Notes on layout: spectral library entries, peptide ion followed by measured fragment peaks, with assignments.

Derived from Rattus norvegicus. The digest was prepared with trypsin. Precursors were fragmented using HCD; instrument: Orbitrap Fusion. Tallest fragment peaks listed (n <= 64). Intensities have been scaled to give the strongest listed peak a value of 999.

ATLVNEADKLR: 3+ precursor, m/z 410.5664
110.06	111	?
110.07	77	?
120.08	156	?
127.09	149	?
129.10	86	?
130.09	44	?
143.12	78	?
145.10	482	a2+
147.11	60	?
155.08	54	b2-H2O+
171.08	33	?
171.11	42	?
173.09	334	b2+
173.13	59	?
175.12	147	y1+
185.16	498	internal LV-CO
185.19	36	?
187.14	357	internal TL-CO
197.13	115	internal TL-H2O
213.09	29	?
213.16	189	internal LV
214.12	110	internal VN
215.14	165	internal TL
216.10	77	internal NE-CO
225.12	37	?
228.44	43	?
244.09	123	internal NE
268.16	90	b3-H2O+
288.20	93	y2+
301.68	39	y5++
327.20	44	internal LVN
343.16	44	internal VNE
357.20	44	?
366.21	30	y6++
405.22	69	?
405.71	30	?
414.72	85	y7-NH3++
416.30	174	y3+
423.23	546	y7++
434.73	30	?
456.24	31	internal LVNE
464.25	94	y8-NH3++
472.76	749	y8++
529.30	359	y9++
531.32	175	y4+
542.76	50	?
559.32	59	?
565.27	59	?
570.81	36	?
579.83	82	y10++
584.82	60	?
602.36	343	y5+
609.33	50	?
621.33	42	?
648.34	76	?
713.39	35	y6-H2O+
719.38	96	?
724.36	64	?
731.40	311	y6+
828.42	164	y7-NH3+
845.45	999	y7+
856.42	55	?
944.51	205	y8+
955.48	47	?
P(correct): 99%

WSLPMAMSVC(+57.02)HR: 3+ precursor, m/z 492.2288
130.06	316	?
132.08	299	?
153.10	169	?
156.08	48	?
159.09	963	W immonium
159.11	55	?
170.06	350	?
173.13	150	?
175.09	40	internal MA-CO
175.12	170	y1+
181.10	29	?
183.15	32	internal LP-CO
190.07	48	?
198.13	35	?
201.10	306	internal PM-CO
203.08	38	internal MA
211.14	31	internal LP
228.11	36	?
229.10	299	internal PM
239.08	41	?
246.12	79	a2+
256.11	166	b2-H2O+
257.09	119	?
274.12	156	b2+
286.14	55	y4++
298.18	28	internal SLP
300.14	308	internal PMA
312.18	113	y2+
329.66	115	y5++
342.18	125	?
352.16	28	?
363.50	100	y9+++
369.19	77	b3-H2O+
370.18	46	?
385.18	28	?
395.18	69	y6++
430.70	108	y7++
431.19	82	?
455.18	27	y3-NH3+
467.23	64	?
472.21	395	y3+
482.24	38	?
486.56	35	precursor-NH3+++
496.22	106	y8++
518.21	30	internal PMAMS
520.74	48	?
535.74	56	y9-H2O++
544.74	999	y9++
571.28	253	y4+
598.27	56	?
601.28	65	y10++
613.28	39	?
615.29	34	?
640.30	41	y5-H2O+
641.30	67	?
658.31	961	y5+
668.31	29	b6-H2O+
669.31	89	?
686.33	32	b6+
789.35	590	y6+
842.38	37	y7-H2O+
860.38	768	y7+
991.43	309	y8+
1088.49	155	y9+
P(correct): 99%